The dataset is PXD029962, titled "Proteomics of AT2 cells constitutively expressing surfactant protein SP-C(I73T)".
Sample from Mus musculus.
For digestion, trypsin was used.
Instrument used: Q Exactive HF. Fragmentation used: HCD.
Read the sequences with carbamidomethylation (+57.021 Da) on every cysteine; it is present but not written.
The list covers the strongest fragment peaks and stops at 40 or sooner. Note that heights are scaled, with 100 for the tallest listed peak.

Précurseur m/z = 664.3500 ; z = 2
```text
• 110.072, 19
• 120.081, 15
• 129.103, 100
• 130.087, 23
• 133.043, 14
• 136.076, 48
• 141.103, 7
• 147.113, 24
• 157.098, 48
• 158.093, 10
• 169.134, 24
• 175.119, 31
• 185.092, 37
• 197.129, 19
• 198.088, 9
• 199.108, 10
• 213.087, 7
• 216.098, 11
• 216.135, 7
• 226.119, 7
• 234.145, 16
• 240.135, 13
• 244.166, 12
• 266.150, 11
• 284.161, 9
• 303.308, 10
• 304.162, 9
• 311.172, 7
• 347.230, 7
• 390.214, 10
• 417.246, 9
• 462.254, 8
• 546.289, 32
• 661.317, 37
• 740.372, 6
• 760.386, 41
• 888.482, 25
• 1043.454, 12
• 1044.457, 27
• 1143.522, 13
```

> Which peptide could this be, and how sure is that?
[Gln->pyro-Glu]-QLSQKVDELER
Est. probability: 99%

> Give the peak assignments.
158.093 [y1-NH3]; 175.119 [y1]; 197.129 [a2]; 284.161 [a3]; 304.162 [y2]; 417.246 [y3]; 546.289 [y4]; 661.317 [y5]; 760.386 [y6]; 888.482 [y7]